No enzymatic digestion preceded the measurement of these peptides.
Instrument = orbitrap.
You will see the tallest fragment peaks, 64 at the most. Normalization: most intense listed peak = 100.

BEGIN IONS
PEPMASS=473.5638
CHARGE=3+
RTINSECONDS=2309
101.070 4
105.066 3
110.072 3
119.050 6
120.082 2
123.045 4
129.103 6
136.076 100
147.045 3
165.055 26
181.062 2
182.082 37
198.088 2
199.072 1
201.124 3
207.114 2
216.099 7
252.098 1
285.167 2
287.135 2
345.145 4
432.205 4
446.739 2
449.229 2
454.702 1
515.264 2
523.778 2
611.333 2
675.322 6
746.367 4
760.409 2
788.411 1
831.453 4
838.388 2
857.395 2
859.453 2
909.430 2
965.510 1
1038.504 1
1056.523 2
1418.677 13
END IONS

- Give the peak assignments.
  101.070 imm Q, 136.076 imm Y, 182.082 y1, 198.088 internal SQ-H2O, 201.124 internal IS, 216.099 internal SQ, 285.167 b2, 287.135 internal SQA, 345.145 y2, 432.205 b3, 675.322 b5, 788.411 b6, 1056.523 b9-H2O, 1418.677 precursor

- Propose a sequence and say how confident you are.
  RQM(ox)KDISQAYY
Match confidence: confident, 99%

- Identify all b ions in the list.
  b2, b3, b5 and b6.

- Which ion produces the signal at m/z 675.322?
  The ion b5 gives the peak at m/z 675.322; it corresponds to the first 5 residues (RQMKD), charge 1+.

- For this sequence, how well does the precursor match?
  Error +2.5 ppm vs. calculated m/z 473.5626.

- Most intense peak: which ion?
  The signal at m/z 136.076 corresponds to imm Y, namely the immonium ion of tyrosine.